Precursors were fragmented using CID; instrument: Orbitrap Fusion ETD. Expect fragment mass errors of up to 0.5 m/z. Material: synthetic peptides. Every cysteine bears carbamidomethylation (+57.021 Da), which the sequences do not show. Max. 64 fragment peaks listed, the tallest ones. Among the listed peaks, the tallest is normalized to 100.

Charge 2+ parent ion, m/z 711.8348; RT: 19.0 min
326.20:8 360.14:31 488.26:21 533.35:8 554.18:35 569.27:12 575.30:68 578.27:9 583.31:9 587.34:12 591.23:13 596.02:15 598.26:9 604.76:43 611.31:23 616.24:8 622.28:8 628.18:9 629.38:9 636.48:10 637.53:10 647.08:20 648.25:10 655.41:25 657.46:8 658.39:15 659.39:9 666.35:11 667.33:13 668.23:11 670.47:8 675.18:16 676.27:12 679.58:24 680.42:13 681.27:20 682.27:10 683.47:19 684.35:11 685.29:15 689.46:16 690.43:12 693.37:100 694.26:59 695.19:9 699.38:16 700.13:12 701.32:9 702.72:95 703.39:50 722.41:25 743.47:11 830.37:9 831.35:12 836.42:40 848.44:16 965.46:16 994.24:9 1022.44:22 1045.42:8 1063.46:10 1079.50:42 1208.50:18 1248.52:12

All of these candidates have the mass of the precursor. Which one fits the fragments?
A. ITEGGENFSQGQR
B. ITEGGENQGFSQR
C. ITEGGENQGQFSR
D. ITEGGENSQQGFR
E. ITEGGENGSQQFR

Option: A; peptide: ITEGGENFSQGQR. Count of matched b and y ions: 16 for A, 11 for B, 11 for C, 11 for D and 12 for E.

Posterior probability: 0.99
Peak assignments:
| m/z | ion |
|---|---|
| 326.20 | b(3)-H2O |
| 360.14 | y(3) |
| 488.26 | y(4) |
| 569.27 | b(6)-H2O |
| 575.30 | y(5) |
| 587.34 | b(6) |
| 604.76 | y(11)++ |
| 655.41 | y(12)++ |
| 702.72 | parent-H2O++ |
| 722.41 | y(6) |
| 830.37 | b(8)-H2O |
| 831.35 | b(8)-NH3 |
| 836.42 | y(7) |
| 848.44 | b(8) |
| 965.46 | y(8) |
| 1022.44 | y(9) |
| 1045.42 | b(10)-H2O |
| 1063.46 | b(10) |
| 1079.50 | y(10) |
| 1208.50 | y(11) |
| 1248.52 | b(12) |